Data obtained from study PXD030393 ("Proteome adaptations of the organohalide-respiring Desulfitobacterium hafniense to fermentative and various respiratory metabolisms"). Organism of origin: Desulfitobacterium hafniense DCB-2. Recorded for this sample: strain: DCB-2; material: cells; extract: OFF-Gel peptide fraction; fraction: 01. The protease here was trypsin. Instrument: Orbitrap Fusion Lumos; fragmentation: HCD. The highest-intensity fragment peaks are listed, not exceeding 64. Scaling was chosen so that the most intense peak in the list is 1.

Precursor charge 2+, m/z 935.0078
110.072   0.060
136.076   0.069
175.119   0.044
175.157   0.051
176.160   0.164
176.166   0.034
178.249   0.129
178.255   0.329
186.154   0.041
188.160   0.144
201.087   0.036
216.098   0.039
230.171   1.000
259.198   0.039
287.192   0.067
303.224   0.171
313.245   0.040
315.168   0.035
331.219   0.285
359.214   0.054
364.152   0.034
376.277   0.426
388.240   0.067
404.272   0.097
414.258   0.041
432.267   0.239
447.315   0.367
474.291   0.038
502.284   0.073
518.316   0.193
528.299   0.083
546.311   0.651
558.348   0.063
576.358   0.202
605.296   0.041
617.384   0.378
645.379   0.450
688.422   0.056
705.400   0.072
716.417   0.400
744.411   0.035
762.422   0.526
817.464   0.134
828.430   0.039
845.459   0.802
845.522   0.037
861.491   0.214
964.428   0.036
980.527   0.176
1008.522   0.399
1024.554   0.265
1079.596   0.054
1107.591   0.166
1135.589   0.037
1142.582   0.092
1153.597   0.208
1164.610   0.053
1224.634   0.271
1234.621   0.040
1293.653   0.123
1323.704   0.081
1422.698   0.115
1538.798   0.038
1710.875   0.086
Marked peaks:
376.277  y1 +K(+229.16)
447.315  y2 +A
576.358  y3 +E
705.400  y4 +E
762.422  y5 +G
861.491  y6 +V
1024.554  y7 +Y
1153.597  y8 +E
1224.634  y9 +A
1323.704  y10 +V
1538.798  y12 +TN
331.219  b1 +(+229.16)-T
432.267  b2 +T
546.311  b3 +N
645.379  b4 +V
716.417  b5 +A
845.459  b6 +E
1008.522  b7 +Y
1107.591  b8 +V
1164.610  b9 +G
1293.653  b10 +E
1422.698  b11 +E
558.348  y3-H2O
744.411  y5-H2O
1135.589  y8-H2O
414.258  b2-H2O
528.299  b3-H2O
828.430  b6-NH3
303.224  a1
404.272  a2
518.316  a3
617.384  a4
688.422  a5
817.464  a6
980.527  a7
1079.596  a8
201.087  int AE
216.098  int TN
315.168  int TNV
364.152  int AEY
136.076  Imm-Y
230.171  whole tag
Rank 1: (+229.16)-TTNVAEYVGEEAK(+229.16)
Match probability: 0.99
Runners-up: none found
Modifications: a TMT 6/10/11-plex tag on the N-terminus and a TMT 6/10/11-plex tag on K13
Calculated mass: 1867.9933 Da
Mass error: +4.1 ppm
Share of listed intensity explained: 84%
Cleavages seen: 12 of 12
Protein: Adenylosuccinate lyase (Dhaf_1473, B8FP00)
Measured neutral mass: 1868.001 Da
Order taken from the database: none